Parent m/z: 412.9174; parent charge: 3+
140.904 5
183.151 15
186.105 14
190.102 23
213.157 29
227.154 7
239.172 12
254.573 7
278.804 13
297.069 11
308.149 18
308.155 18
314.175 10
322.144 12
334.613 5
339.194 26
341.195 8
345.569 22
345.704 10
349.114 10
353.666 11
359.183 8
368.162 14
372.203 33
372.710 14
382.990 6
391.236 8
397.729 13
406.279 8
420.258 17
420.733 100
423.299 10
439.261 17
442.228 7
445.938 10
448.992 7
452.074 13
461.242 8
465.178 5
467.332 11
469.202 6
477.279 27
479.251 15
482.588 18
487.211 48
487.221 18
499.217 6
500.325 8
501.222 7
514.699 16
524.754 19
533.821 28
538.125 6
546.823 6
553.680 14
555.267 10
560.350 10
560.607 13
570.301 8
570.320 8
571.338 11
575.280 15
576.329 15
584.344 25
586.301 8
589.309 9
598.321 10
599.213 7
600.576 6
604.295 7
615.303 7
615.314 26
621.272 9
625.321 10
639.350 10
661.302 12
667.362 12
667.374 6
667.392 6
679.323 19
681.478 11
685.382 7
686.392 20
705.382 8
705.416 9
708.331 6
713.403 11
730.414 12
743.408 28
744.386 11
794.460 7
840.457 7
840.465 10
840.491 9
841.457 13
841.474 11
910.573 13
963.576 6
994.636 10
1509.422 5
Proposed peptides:
1. AVLLPKKTETH - 99%
PTMs: none | Formula: C56H97N15O16 | Error: +5.3 ppm | Intensity explained: 29% | Bonds covered: 6 of 10 | From protein: Histone H2A type 1-K (H2ac15, Q8CGP7) | Residues: 114-124 | Taxon: Mus musculus | Measured neutral mass: 1235.730 Da | Order taken from the database: A1-V2, T8-H11
What each peak is:
ion	m/z
y(4)	487.211
y(5)	615.314
y(5)²⁺	308.155
y(6)	743.408
y(6)²⁺	372.203
y(7)	840.457
y(7)²⁺	420.733
y(8)²⁺	477.279
y(9)²⁺	533.821
y(3)-H2O	368.162
y(4)-H2O	469.202
b(9)-NH3	963.576
int VLLP	423.299
int LPKK	467.332
int PKKTE	584.344

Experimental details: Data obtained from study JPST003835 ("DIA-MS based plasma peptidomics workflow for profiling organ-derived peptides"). Biological source: Mus musculus. Sample details: material: cerebellum; extract: endogenous peptide extract. Which protease was used? None; the peptides were measured undigested. The instrument was timsTOF HT.